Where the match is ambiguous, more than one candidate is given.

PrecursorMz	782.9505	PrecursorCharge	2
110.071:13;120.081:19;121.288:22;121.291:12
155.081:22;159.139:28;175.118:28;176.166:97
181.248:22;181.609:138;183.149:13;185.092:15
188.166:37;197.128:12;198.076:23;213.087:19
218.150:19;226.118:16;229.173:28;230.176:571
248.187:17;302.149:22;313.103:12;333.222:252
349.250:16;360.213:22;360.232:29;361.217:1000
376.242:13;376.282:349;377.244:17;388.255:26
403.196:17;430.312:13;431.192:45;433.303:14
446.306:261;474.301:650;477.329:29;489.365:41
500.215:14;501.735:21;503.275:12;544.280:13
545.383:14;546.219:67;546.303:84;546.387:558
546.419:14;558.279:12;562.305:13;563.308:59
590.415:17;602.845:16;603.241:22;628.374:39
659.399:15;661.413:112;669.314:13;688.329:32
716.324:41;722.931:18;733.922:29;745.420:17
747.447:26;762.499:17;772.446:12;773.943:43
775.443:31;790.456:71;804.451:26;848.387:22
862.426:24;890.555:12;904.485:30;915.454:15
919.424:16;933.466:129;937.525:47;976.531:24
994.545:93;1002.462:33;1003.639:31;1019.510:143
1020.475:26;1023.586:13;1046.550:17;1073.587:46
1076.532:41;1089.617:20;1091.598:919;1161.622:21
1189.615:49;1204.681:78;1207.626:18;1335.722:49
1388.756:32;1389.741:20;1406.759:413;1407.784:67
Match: [TMT6plex]-MIPGFEDGIK[TMT6plex] (confidence 99%)
Theoretical neutral mass: 1563.8736 Da | Error: +8.2 ppm | Cleavages seen: 9 of 9 | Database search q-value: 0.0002 | Protein's organism: Escherichia coli | Measured neutral mass: 1563.886 Da | Order taken from the database: none
Ions assigned: 120.081 imm. F, 155.081 internal PG, 302.149 internal PGF, 333.222 a1, 361.217 b1, 376.282 y1, 431.192 internal PGFE, 446.306 a2, 474.301 b2, 489.365 y2, 546.219 internal PGFED, 546.303 y8++, 546.387 y3, 602.845 y9++, 603.241 internal PGFEDG, 628.374 b4, 661.413 y4, 747.447 a5, 772.446 y5-H2O, 773.943 p-H2O++, 775.443 b5, 790.456 y5, 904.485 b6, 937.525 y6, 976.531 y7-H2O, 994.545 y7, 1019.510 b7, 1073.587 y8-H2O, 1076.532 b8, 1091.598 y8, 1161.622 a9, 1189.615 b9, 1204.681 y9
Likely interfering peptide: [TMT6plex]-FADLQTALTK[TMT6plex], charge 2, m/z 783.48; its peaks: 477.329 y2, 563.308 b3, 590.415 y3, 762.499 y5, 804.451 b5, 890.555 y6, 1003.639 y7, 1089.617 b8

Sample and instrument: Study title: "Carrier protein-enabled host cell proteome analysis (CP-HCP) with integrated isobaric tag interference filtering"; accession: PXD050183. Organism(s): Escherichia coli. Experimental condition: strain: DH5-alpha; material: cell lysate digest; medium: LB broth. Proteins were cut into peptides with trypsin. Fragment spectra were generated by HCD and measured on Orbitrap Fusion.